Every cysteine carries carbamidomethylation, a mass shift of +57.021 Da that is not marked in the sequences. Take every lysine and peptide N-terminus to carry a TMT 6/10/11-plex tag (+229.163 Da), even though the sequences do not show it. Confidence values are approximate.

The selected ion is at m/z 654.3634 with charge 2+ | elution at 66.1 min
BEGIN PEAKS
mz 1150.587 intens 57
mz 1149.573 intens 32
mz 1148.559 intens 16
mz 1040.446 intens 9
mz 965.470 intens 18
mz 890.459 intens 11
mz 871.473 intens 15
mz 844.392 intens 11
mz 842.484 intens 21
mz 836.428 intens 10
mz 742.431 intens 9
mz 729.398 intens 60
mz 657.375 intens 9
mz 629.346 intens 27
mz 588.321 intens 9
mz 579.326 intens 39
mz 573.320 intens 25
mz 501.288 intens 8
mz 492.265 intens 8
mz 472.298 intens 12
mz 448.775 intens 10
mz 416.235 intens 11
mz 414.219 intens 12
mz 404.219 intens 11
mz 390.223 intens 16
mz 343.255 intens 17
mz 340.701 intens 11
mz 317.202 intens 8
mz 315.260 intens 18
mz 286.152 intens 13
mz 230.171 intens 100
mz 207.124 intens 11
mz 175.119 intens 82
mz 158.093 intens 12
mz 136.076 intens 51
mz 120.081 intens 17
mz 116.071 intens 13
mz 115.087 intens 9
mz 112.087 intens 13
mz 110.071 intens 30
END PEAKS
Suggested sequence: IEAADIYQR
ID confidence: 99%
Not ruled out: none
Mods: only the fixed ones
Elemental formula: C55[13C]4H95N14[15N]O18
Matched intensity: 54%
Backbone bonds with an ion: 5 of 8
Order taken from the database: A3-D5, Y7-Q8
Fragment annotation: {"230.171": "intact tag", "175.119": "y1", "729.398": "b5", "136.076": "imm(Y)", "579.326": "y4", "842.484": "b6", "315.260": "a1", "965.470": "y8", "343.255": "b1", "286.152": "y2-NH3", "112.087": "imm(R-NH3)", "158.093": "y1-NH3", "472.298": "b2", "836.428": "y7"}
Probable second peptide in the scan: SPSQIELLSADEQRR (3+), giving b3 501.288, y4 588.321, b4 629.346, b5 742.431, b6 871.473

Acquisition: Taxon: Synechococcus elongatus PCC 7942 = FACHB-805. Conditions of this sample: strain: PCC 7942; time: dawn; extract: insoluble pellet fraction. Proteolytic enzyme: trypsin. The peptide ions were fragmented by HCD; the mass spectrometer was Orbitrap Fusion Lumos.